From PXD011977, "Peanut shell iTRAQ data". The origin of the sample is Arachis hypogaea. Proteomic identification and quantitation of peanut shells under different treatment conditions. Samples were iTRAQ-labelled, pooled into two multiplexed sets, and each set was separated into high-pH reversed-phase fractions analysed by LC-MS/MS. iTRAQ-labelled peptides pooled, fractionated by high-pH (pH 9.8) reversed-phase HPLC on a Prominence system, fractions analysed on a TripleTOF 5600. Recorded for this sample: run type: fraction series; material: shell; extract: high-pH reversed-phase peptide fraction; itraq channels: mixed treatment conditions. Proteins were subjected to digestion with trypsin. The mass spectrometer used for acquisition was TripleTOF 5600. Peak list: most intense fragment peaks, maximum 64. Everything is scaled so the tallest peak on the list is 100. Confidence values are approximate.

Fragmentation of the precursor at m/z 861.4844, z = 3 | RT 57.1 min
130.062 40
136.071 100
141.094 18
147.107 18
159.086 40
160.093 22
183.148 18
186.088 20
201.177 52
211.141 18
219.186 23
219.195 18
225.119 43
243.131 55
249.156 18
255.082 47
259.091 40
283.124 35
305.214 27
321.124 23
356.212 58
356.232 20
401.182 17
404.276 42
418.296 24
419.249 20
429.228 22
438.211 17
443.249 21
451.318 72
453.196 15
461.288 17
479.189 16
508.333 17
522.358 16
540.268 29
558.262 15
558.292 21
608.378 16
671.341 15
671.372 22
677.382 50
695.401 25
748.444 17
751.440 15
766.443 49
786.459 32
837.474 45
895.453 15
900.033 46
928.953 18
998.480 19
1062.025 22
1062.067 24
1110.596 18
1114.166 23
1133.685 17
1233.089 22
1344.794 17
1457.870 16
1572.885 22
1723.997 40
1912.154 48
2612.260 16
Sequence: [Acetyl]-SLLSDLINLNLSESGTK[iTRAQ8plex]K[iTRAQ8plex]
How sure: near certain, 99%
Mods: acetylation on the N-terminus, an iTRAQ 8-plex tag on K17 and an iTRAQ 8-plex tag on K18
Formula: C99[13C]14H196N28[15N]2O37
Explained intensity: 30%
Bond coverage: 9 of 17
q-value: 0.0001
Precursor neutral mass: 2581.431 Da
Annotation: 225.12 [b2-H2O], 243.13 [b2], 305.21 [tag ion], 356.21 [b3], 443.25 [b4], 451.32 [y1], 540.27 [b5-H2O], 671.37 [b6], 766.44 [b7-H2O], 786.46 [y9 2+], 900.03 [y11 2+], 1344.79 [y7], 1457.87 [y8], 1912.15 [y12]